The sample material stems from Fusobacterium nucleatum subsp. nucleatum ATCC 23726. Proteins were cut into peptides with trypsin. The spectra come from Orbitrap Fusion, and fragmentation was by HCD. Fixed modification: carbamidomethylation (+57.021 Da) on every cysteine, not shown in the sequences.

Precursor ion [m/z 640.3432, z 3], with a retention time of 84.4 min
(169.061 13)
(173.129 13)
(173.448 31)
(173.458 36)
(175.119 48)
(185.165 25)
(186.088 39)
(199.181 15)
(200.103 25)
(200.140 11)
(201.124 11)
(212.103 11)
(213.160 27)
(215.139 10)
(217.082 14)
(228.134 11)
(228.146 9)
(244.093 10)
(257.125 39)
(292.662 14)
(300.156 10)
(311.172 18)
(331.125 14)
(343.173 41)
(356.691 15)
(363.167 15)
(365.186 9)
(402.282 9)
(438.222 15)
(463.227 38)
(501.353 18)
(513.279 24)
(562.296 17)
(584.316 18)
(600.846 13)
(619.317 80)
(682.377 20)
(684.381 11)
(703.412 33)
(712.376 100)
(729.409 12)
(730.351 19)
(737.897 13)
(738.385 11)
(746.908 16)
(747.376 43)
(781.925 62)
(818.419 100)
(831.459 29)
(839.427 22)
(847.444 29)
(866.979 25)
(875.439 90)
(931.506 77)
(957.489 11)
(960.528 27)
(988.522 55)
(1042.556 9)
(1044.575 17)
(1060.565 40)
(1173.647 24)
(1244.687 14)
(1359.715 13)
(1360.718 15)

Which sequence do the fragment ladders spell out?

The precursor is at m/z 640.3432, its charge is 3+, and its neutral mass is 1918.008 Da.

From a start of water plus a proton (19.018), the y ions read from the C-terminal end:
y1 175.119: +156.101 = R
y 463.227: +288.108 = a mass that would fit C(+57.02) + K, or C(+57.02) + Q
y 562.296: +99.069 = V
y 619.317: +57.021 = G
y 747.376: +128.059 = Q
y 818.419: +71.043 = A
y 1044.575: +226.156 = possibly L/I + L/I
Intact peptide (MH+) less the final y ion: 874.44 = a gap (residues unknown)

b series, reading in from the N-terminus, initial value a proton (1.007):
b2 228.146: +227.139 = a mass that would fit A + R, or L/I + N, or Q + V
b3 343.173: +115.027 = possibly D
b5 513.279: +170.106 = a mass that would fit A + V, or G + L/I
b6 584.316: +71.037 = A
b7 712.376: +128.060 = Q
b8 875.439: +163.063 = Y
b9 988.522: +113.083 = L/I

The complement of y 818.419 lies 113.08 from b 988.522: L/I

From these steps alone: <227.139><115.027><170.106>AQYLLAQGV<288.108>R. Any L could be I.

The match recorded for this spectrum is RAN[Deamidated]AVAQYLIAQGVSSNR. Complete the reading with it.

227.139: RA, 227.138 by calculation
115.027: N[Deamidated], 115.027 by calculation
170.106: AV, 170.106 by calculation
288.108: SSN, 288.107 by calculation
The peptide's calculated mass is 1918.002 Da.

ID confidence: high
Fragment annotation: 175.119 y(1) +R, 463.227 y(4) +SSN, 562.296 y(5) +V, 619.317 y(6) +G, 747.376 y(7) +Q, 818.419 y(8) +A, 1044.575 y(10) +LI, 228.146 b(2) +RA, 343.173 b(3) +N[Deamidated], 513.279 b(5) +AV, 584.316 b(6) +A, 292.662 b(6)++, 712.376 b(7) +Q, 356.691 b(7)++, 875.439 b(8) +Y, 438.222 b(8)++, 988.522 b(9) +L, 730.351 y(7)-NH3, 365.186 y(7)-H2O++, 684.381 a(7), 847.444 a(8), 960.528 a(9), 186.088 int. QG, 200.103 int. AQ, 257.125 int. AQG, 363.167 int. AQY